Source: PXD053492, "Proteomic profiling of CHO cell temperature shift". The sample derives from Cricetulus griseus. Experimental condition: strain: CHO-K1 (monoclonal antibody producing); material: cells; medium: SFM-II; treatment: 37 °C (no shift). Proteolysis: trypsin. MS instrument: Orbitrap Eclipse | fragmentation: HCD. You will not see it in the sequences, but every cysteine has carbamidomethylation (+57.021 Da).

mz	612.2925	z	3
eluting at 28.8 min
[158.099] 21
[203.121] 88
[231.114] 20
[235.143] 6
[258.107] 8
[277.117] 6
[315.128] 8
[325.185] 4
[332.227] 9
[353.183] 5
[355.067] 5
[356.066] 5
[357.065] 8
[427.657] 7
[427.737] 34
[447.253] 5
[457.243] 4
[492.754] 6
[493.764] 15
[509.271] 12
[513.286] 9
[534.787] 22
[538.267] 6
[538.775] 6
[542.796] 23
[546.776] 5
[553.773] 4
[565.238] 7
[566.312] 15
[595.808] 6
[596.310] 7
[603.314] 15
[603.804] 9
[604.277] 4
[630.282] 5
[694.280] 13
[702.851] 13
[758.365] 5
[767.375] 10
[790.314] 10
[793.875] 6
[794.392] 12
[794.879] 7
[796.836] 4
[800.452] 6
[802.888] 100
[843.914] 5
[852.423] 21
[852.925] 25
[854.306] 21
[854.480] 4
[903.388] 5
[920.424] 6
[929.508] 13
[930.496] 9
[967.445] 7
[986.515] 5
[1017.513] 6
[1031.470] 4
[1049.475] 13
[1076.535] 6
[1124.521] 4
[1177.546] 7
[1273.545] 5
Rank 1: MVAENLKEESQEDGKK
Chance of being right: 90%
Modified residues: none
Share of listed intensity explained: 47%
Backbone bonds with an ion: 8 of 15
Observed mass: 1833.856 Da
Order taken from the database: N5-K7, E9-E12, G14-K16
Annotated peaks:
[158.099] 21 none
[203.121] 88 a(2)
[231.114] 20 b(2)
[235.143] 6 none
[258.107] 8 int QE
[277.117] 6 none
[315.128] 8 int AEN
[325.185] 4 none
[332.227] 9 y(3)
[353.183] 5 none
[355.067] 5 none
[356.066] 5 none
[357.065] 8 none
[427.657] 7 none
[427.737] 34 none
[447.253] 5 y(4)
[457.243] 4 none
[492.754] 6 none
[493.764] 15 none
[509.271] 12 none
[513.286] 9 none
[534.787] 22 none
[538.267] 6 none
[538.775] 6 none
[542.796] 23 none
[546.776] 5 none
[553.773] 4 none
[565.238] 7 none
[566.312] 15 none
[595.808] 6 none
[596.310] 7 none
[603.314] 15 none
[603.804] 9 none
[604.277] 4 none
[630.282] 5 none
[694.280] 13 none
[702.851] 13 y(12)(2+)
[758.365] 5 y(13)-H2O(2+)
[767.375] 10 y(13)(2+)
[790.314] 10 none
[793.875] 6 y(14)-H2O(2+)
[794.392] 12 y(14)-NH3(2+)
[794.879] 7 none
[796.836] 4 none
[800.452] 6 none
[802.888] 100 y(14)(2+)
[843.914] 5 y(15)-NH3(2+)
[852.423] 21 y(15)(2+)
[852.925] 25 y(15)(2+) 13C
[854.306] 21 none
[854.480] 4 none
[903.388] 5 y(8)-NH3
[920.424] 6 y(8)
[929.508] 13 none
[930.496] 9 none
[967.445] 7 none
[986.515] 5 none
[1017.513] 6 none
[1031.470] 4 y(9)-H2O
[1049.475] 13 y(9)
[1076.535] 6 none
[1124.521] 4 none
[1177.546] 7 none
[1273.545] 5 none